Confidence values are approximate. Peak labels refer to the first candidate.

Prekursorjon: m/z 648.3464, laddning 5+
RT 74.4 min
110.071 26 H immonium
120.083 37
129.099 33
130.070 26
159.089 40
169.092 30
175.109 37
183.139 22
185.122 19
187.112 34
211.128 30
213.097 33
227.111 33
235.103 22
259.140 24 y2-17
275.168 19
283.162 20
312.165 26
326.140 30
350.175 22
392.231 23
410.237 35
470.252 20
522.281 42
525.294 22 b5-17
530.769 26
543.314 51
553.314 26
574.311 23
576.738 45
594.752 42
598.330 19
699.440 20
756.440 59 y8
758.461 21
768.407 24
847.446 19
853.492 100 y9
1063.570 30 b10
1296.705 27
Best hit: KDGKLLGDVHPDVWEVAGAVSPNPGGVGPLTR
How sure: low

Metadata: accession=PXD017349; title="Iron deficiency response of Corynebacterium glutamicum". This sample is of Corynebacterium glutamicum ATCC 13032 origin. Sample conditions: strain: ATCC 13032; genotype: wild type; material: cells; medium: glucose minimal medium; time: late exponential phase; treatment: regular iron; dose: 36 µM iron. The enzyme used for digestion was trypsin. Spectrometer: TripleTOF 6600.